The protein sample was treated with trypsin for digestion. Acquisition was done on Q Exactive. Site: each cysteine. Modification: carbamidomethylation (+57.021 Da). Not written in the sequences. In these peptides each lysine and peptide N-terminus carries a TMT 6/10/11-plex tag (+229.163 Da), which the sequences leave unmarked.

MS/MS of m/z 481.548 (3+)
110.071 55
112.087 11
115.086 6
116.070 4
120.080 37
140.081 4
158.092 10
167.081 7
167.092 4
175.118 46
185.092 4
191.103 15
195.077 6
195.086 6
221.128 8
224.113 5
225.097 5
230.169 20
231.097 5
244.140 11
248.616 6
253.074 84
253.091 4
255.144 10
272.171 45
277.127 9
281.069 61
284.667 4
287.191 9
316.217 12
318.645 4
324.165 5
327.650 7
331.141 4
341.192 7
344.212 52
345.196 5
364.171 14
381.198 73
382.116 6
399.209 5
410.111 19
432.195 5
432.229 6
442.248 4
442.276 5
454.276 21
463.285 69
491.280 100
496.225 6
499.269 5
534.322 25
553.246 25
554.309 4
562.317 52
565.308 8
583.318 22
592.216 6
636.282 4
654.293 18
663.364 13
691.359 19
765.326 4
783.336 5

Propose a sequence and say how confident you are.
1. GGFAETGDHS(+79.97)R: near certain

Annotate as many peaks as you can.
175.118 y1; 287.191 b1; 344.212 b2; 491.280 b3; 562.317 b4; 691.359 b5; 158.092 y1-NH3; 244.140 y2-H3PO4; 381.198 y3-H3PO4; 191.103 y3-H3PO4++; 496.225 y4-H3PO4; 248.616 y4-H3PO4++; 553.246 y5-H3PO4; 277.127 y5-H3PO4++; 654.293 y6-H3PO4; 327.650 y6-H3PO4++; 783.336 y7-H3PO4; 316.217 a2; 463.285 a3; 534.322 a4; 663.364 a5; 225.097 DH-CO internal; 231.097 ET internal; 253.091 DH internal; 110.071 H immonium; 112.087 R-NH3 immonium; 120.080 F immonium; 230.169 tag ion

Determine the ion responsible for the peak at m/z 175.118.
What appears at m/z 175.118 is y1, namely the last residue (R), charge 1+.

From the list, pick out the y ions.
y1.

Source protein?
G patch domain-containing protein 2 (GPATCH2, Q9NW75), residues 45 to 55.